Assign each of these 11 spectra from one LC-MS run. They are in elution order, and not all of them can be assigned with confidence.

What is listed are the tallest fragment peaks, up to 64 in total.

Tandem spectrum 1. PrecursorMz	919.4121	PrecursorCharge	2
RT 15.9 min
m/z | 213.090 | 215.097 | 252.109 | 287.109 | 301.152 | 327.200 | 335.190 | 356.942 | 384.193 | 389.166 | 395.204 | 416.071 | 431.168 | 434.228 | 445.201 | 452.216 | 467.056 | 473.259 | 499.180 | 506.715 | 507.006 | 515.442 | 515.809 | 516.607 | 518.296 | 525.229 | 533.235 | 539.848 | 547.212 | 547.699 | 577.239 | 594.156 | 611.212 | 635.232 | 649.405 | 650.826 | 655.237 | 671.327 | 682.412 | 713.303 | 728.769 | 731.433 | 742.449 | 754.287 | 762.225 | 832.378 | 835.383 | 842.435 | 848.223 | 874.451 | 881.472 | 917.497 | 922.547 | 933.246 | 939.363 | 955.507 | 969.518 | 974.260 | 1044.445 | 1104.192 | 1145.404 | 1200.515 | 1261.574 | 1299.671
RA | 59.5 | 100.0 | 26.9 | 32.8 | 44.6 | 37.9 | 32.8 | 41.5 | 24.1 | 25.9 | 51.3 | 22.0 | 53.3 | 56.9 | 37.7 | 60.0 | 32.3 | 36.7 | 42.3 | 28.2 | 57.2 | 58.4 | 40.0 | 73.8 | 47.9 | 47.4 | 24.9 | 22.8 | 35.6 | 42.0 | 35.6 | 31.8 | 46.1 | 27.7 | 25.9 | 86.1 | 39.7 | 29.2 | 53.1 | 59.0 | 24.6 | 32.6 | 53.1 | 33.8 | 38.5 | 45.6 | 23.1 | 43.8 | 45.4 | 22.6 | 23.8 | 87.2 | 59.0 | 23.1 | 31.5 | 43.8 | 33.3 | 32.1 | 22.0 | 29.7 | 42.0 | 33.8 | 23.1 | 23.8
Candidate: TSGTETPSANGEAGGGESTK
P(correct): 0.60
Runners-up: something unlisted 0.40
What each peak is: 335.19 [y3], 577.24 [b6], 832.38 [b9], 835.38 [y9], 1261.57 [y14]

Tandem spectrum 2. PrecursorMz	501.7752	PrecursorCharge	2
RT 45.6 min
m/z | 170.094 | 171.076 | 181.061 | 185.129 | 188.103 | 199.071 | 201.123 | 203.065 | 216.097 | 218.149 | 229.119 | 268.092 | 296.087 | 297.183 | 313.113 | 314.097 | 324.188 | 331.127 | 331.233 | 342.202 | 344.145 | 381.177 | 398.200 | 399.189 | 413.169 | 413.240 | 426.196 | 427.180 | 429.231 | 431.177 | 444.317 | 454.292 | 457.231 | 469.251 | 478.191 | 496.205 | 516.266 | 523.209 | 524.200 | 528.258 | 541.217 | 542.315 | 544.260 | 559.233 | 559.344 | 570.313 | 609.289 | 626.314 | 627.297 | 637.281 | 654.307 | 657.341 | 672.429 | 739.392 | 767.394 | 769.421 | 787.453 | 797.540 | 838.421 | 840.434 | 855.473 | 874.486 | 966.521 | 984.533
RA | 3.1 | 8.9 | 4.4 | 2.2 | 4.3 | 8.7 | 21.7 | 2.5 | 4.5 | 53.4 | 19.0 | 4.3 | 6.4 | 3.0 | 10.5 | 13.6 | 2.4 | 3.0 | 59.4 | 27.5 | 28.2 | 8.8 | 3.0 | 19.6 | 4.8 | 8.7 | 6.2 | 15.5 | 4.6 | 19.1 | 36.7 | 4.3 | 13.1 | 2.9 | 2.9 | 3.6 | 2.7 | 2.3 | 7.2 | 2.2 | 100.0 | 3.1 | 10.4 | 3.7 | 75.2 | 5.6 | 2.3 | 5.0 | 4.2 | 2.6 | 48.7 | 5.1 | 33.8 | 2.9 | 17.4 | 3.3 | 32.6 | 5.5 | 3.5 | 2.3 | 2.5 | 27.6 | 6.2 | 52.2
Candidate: QSDLDILAK
P(correct): 0.99
What each peak is: 185.13 [internal-LA], 188.10 [a2], 199.07 [b2-NH3], 201.12 [y2-NH3], 203.07 [internal-SD], 216.10 [b2], 218.15 [y2], 229.12 [internal-DL], 313.11 [b3-H2O], 314.10 [b3-NH3], 331.13 [b3], 331.23 [y3], 342.20 [internal-LDI], 344.15 [internal-DLD], 413.24 [internal-DILA], 426.20 [b4-H2O], 427.18 [b4-NH3], 429.23 [y8-NH3 2+], 431.18 [internal-SDLD], 444.32 [y4], 457.23 [internal-DLDI], 542.32 [y5-NH3], 559.23 [b5], 559.34 [y5], 654.31 [b6-H2O], 672.43 [y6], 767.39 [b7-H2O], 787.45 [y7], 838.42 [b8-H2O], 874.49 [y8]

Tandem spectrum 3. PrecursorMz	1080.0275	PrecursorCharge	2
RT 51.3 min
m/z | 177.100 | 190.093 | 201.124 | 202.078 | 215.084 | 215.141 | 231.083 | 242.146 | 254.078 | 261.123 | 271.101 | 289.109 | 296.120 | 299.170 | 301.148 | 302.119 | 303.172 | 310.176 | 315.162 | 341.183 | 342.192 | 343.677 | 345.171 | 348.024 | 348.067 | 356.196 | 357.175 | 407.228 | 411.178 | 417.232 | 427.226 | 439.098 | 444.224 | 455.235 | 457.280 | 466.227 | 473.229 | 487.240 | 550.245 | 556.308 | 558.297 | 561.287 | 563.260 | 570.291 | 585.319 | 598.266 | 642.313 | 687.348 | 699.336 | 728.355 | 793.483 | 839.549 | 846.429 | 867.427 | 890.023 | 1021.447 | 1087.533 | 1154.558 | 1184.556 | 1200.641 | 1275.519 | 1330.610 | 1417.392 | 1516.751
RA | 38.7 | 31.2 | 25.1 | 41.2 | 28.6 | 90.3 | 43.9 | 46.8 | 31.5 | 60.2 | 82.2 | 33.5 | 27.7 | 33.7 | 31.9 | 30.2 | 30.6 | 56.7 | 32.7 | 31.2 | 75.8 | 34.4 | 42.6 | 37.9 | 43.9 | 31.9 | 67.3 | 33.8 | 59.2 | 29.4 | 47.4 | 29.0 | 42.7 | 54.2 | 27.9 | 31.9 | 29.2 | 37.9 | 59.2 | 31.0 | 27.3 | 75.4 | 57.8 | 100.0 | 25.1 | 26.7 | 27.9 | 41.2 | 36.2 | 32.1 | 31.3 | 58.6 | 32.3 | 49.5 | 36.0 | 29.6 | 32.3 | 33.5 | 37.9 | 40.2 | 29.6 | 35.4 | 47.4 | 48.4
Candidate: SNSIAAVSVQATGTQSSYPYK
P(correct): 0.90
What each peak is: 261.12 [a3], 271.10 [b3-H2O], 289.11 [b3], 310.18 [y2], 407.23 [y3], 473.23 [b5], 570.29 [y4], 1184.56 [y11-H2O], 1330.61 [y12], 1516.75 [y14]

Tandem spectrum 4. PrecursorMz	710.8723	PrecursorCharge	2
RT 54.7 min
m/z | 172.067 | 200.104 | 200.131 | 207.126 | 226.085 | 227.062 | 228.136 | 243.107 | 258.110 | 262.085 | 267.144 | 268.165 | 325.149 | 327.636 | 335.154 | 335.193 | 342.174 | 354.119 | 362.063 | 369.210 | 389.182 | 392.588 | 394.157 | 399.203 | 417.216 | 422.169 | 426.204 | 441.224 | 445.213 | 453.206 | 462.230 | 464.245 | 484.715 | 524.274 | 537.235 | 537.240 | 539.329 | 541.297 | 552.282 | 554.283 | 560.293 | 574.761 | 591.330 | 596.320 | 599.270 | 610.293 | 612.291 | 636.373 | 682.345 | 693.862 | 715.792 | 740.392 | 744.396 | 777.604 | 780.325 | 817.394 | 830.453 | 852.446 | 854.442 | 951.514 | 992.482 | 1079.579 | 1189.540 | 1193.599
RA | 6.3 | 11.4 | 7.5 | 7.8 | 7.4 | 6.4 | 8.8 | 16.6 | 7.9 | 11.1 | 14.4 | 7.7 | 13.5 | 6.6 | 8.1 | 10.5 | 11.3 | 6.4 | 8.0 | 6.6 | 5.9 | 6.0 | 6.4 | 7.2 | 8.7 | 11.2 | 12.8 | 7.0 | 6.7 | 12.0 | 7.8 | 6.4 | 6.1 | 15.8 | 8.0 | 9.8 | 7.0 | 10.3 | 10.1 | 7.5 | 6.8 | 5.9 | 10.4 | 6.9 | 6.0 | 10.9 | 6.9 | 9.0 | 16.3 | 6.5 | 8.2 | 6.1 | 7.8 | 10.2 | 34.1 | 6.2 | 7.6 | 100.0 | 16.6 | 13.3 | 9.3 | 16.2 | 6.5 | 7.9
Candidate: GGINQVGLAFESTK
P(correct): 0.90
What each peak is: 228.14 [b3], 325.15 [b4-NH3], 335.19 [y3], 342.17 [b4], 453.21 [b5-NH3], 552.28 [b6-NH3], 682.35 [y6], 852.45 [y8], 951.51 [y9], 1079.58 [y10], 1193.60 [y11]

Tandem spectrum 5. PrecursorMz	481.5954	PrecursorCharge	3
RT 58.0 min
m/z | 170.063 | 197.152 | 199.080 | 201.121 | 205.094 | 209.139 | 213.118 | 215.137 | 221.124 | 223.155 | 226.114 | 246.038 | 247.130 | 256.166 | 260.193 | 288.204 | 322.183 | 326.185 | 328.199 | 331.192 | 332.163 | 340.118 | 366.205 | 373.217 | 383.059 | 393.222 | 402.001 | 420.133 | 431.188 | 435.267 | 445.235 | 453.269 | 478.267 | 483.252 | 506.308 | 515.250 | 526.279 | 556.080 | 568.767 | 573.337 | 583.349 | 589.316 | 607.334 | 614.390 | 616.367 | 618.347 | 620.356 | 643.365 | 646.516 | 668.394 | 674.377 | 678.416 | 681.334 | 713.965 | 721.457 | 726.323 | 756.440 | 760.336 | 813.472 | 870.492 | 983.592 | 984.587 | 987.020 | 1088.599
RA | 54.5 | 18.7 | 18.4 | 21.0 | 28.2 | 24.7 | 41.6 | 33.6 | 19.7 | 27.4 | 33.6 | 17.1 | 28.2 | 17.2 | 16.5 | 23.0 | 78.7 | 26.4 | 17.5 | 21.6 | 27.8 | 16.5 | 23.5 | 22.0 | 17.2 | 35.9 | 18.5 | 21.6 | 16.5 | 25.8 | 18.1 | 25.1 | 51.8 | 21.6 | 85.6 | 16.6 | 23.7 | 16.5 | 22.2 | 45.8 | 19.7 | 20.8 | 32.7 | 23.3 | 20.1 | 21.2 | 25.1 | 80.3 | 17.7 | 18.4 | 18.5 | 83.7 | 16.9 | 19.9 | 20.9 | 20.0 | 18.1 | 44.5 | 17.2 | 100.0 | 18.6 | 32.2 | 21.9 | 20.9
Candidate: ATASELGGIHLAFR
P(correct): 0.99
What each peak is: 226.11 [b3-H2O], 322.18 [y2], 393.22 [y3], 435.27 [internal-IHLA], 506.31 [y4], 643.37 [y5], 756.44 [y6], 813.47 [y7], 870.49 [y8]

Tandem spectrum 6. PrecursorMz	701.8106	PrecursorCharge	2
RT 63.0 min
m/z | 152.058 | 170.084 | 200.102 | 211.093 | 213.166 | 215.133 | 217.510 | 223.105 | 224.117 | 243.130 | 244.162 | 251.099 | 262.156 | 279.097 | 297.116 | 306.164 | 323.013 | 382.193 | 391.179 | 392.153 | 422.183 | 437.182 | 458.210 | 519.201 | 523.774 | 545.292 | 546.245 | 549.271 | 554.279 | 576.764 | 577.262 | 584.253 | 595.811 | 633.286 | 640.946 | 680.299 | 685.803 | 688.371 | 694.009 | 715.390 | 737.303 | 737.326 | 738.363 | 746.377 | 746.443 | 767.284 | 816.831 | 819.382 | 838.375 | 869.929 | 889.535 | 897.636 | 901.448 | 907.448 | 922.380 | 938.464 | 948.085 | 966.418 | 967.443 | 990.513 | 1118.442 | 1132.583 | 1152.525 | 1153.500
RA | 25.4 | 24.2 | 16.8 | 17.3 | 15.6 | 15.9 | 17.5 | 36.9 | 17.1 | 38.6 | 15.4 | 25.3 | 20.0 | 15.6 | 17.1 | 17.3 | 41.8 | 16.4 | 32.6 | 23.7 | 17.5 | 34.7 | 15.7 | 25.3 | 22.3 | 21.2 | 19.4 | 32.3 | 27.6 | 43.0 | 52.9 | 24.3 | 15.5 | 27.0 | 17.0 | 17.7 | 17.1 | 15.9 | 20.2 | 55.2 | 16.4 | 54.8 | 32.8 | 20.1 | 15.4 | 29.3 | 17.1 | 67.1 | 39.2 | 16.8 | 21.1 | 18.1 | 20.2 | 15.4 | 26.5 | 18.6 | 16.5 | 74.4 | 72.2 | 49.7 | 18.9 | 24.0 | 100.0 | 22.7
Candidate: SYWFGEEIDEK
P(correct): 0.90
What each peak is: 223.11 [a2], 251.10 [b2], 391.18 [y3], 437.18 [b3], 576.76 [y9 2+], 577.26 [y9 2+ M+1], 584.25 [b4], 819.38 [y7], 1152.53 [y9]

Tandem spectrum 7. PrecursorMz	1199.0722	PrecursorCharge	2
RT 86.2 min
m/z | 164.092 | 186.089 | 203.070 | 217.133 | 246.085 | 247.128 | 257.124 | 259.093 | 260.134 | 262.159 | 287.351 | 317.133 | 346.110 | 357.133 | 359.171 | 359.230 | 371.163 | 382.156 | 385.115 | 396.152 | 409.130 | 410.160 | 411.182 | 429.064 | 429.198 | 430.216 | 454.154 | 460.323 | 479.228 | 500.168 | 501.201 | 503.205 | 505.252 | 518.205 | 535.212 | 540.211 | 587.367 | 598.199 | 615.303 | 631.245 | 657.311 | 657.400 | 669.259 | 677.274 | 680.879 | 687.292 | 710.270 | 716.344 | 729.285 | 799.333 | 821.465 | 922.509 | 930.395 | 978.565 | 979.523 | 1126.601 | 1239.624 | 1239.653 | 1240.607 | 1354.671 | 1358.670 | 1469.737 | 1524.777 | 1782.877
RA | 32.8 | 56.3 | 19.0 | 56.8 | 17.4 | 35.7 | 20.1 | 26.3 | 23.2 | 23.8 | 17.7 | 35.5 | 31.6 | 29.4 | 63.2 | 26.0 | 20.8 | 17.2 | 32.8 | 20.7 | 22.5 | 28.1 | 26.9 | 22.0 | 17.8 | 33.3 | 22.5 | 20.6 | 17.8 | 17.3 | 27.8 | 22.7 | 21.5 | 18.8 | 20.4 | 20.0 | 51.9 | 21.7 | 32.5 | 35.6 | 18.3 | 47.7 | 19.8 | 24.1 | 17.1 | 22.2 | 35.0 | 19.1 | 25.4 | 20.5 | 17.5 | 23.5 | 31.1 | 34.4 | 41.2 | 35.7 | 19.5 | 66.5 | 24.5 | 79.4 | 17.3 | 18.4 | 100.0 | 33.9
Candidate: IMNAGQEEGIDNFGTYALNALR
P(correct): 0.90
What each peak is: 217.13 [a2], 257.12 [internal-AGQ], 359.17 [b3], 371.16 [internal-NAGQ], 429.20 [internal-EEGI], 430.22 [b4], 615.30 [b6], 657.40 [y6], 930.40 [b9], 1239.65 [y11], 1354.67 [y12], 1524.78 [y14], 1782.88 [y16]

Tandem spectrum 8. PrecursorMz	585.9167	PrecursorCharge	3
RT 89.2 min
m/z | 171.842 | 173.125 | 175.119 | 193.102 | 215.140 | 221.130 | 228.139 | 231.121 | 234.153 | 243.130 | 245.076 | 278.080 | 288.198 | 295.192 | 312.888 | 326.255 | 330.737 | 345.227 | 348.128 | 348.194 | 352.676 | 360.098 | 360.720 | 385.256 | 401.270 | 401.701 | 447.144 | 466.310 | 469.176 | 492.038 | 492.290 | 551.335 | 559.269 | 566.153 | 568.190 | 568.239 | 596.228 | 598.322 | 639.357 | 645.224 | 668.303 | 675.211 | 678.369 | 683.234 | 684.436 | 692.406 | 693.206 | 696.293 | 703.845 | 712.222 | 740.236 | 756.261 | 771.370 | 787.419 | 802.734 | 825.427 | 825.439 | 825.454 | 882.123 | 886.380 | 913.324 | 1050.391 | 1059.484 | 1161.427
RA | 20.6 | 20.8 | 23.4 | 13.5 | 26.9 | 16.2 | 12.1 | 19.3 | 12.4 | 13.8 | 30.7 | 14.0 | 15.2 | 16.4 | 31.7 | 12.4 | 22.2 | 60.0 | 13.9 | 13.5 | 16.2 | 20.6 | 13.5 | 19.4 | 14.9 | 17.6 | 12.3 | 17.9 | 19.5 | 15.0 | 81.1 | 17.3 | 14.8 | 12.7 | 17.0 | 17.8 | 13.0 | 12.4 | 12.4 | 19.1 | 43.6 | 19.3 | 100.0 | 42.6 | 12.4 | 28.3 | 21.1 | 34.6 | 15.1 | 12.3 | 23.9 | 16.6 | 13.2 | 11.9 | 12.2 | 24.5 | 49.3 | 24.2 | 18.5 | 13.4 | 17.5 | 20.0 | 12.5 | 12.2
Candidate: GYMDEDGYFWFVAR
P(correct): 0.90
What each peak is: 175.12 [y1], 345.23 [y3], 492.29 [y4], 678.37 [y5], 693.21 [b6-H2O], 825.44 [y6]

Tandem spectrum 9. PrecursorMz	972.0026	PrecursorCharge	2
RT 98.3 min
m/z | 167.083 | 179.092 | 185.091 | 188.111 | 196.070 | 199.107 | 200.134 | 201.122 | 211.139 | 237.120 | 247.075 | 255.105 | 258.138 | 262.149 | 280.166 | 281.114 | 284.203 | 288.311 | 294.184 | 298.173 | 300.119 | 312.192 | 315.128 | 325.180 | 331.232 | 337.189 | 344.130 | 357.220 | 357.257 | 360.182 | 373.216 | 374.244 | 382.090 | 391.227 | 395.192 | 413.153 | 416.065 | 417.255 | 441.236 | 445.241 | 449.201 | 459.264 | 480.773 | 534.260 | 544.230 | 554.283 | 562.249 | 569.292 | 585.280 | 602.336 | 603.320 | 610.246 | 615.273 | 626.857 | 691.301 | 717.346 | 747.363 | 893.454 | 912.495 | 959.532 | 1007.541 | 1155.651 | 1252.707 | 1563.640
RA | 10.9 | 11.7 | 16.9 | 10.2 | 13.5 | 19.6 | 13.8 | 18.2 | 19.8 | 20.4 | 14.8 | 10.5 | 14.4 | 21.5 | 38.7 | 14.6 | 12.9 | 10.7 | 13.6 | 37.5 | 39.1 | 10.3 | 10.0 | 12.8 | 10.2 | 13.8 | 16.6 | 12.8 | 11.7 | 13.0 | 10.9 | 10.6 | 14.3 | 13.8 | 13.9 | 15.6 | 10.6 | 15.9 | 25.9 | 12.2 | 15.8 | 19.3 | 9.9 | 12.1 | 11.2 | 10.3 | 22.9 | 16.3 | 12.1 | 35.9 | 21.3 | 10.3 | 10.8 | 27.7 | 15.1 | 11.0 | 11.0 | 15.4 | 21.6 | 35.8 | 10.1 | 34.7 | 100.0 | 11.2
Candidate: MDPSLFPPVPLFSGVPSR
P(correct): 0.90
What each peak is: 247.08 [b2], 262.15 [y2], 294.18 [internal-PPV], 300.12 [internal-DPS], 344.13 [b3], 413.15 [b4-H2O], 602.34 [y6], 626.86 [y12 2+], 691.30 [b6], 959.53 [y9], 1155.65 [y11], 1252.71 [y12]

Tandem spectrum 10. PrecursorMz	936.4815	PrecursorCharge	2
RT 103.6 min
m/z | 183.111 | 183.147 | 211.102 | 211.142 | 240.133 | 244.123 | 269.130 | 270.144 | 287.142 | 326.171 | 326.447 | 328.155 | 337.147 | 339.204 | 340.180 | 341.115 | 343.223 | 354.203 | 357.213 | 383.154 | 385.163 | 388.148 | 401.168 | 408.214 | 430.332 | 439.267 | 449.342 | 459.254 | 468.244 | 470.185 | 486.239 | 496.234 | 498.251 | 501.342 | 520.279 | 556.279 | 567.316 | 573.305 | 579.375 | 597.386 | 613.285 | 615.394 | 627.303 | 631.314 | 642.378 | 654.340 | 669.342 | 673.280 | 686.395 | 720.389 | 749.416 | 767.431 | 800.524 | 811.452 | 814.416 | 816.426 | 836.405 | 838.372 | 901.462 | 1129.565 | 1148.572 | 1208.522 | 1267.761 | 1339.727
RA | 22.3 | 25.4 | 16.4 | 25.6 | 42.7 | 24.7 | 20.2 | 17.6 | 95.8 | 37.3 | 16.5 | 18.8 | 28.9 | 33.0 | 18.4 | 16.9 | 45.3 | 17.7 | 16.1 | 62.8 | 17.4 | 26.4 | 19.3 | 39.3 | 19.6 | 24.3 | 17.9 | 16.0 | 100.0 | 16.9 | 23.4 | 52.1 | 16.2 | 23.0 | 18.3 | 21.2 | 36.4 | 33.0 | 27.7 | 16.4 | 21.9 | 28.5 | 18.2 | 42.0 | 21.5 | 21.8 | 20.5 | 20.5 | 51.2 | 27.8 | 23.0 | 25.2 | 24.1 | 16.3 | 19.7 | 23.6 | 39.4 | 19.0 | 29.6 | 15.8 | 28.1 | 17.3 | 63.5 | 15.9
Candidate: [+42.0106]-MIVPLQGAQMLQMLEK
P(correct): 0.60
Runners-up: something unlisted 0.40
What each peak is: 269.13 [b2-H2O], 287.14 [b2], 520.28 [y4], 631.31 [y5-NH3], 1148.57 [y10]

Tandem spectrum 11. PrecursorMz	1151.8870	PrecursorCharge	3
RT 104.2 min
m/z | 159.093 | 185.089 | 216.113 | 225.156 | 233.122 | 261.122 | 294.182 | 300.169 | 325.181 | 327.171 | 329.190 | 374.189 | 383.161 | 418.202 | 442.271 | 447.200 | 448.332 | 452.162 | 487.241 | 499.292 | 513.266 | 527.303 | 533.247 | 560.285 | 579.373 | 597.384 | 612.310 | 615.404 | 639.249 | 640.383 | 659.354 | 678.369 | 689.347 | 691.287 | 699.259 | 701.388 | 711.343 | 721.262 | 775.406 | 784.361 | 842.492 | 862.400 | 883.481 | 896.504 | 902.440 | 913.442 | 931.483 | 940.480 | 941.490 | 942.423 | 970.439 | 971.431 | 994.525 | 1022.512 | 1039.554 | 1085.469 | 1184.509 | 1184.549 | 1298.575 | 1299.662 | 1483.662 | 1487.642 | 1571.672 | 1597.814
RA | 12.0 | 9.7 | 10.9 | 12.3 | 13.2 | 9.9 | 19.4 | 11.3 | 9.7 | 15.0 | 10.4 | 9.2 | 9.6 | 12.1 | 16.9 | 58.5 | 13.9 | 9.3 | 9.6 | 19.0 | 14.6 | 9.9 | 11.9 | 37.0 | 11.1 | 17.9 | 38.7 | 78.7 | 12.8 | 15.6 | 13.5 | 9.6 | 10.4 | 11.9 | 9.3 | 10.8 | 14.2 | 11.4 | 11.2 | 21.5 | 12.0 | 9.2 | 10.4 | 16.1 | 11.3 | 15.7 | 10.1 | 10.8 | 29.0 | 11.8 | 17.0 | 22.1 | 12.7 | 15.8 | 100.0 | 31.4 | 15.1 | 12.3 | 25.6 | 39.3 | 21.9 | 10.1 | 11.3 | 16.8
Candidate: ILGWGIENGVPYWLVANSWNVDWGDNGFFK
P(correct): 0.90
What each peak is: 159.09 [imm(W)], 294.18 [y2], 447.20 [internal-PYW], 527.30 [b5], 560.29 [internal-PYWL], 612.31 [y5], 640.38 [b6], 659.35 [internal-PYWLV], 784.36 [y7], 883.48 [b8], 940.48 [b9], 970.44 [y8], 1022.51 [b10-NH3], 1039.55 [b10], 1085.47 [y9], 1184.55 [y10], 1298.58 [y11], 1299.66 [b12], 1571.67 [y13]

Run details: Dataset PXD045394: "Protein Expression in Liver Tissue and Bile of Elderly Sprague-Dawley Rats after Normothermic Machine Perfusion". The sample comes from Rattus norvegicus. The study asks how donor age affects liver graft quality during normothermic ex vivo machine perfusion. Livers from 3- and 12-month-old rats were either perfused for 6 hours at 37 °C or kept in static cold storage as reference (6 per group). Liver tissue and bile after perfusion were analysed by label-free proteomics. Experimental condition: strain: Sprague-Dawley; material: liver tissue. The digestion used trypsin. Acquired on impact II.